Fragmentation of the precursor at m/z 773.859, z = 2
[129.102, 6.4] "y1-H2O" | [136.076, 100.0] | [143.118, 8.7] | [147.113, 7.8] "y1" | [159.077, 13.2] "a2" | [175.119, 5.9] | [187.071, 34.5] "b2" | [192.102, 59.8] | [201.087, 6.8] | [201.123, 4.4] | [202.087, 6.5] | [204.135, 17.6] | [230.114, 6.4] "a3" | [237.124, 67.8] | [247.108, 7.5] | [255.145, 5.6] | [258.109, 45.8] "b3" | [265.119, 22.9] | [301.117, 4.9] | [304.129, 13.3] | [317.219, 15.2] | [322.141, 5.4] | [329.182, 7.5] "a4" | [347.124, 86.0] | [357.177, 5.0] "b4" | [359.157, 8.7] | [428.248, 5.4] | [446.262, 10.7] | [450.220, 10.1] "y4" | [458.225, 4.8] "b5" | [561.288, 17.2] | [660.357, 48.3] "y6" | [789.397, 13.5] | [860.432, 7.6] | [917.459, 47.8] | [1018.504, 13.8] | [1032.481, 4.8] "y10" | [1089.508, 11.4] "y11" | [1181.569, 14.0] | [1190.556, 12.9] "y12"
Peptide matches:
1. GEAVTGGEADPLSSEK, 99%
Formula: C63H103N17O28; Share of listed intensity explained: 27%; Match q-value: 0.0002; Protein match: G protein-regulated inducer of neurite outgrowth C-terminal domain-containing protein (GPRIN1, A0ABI7ZHQ7); Organism: Felis catus; Observed mass: 1545.703 Da; Order taken from the database: G1-E2, G7-D10, P11-L12, S13-E15

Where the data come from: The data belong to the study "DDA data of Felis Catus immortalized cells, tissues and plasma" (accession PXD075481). Sample: Felis catus. Recorded for this sample: material: brain tissue; health: healthy. Digestion protease: trypsin. Which instrument and fragmentation? Q Exactive HF and HCD.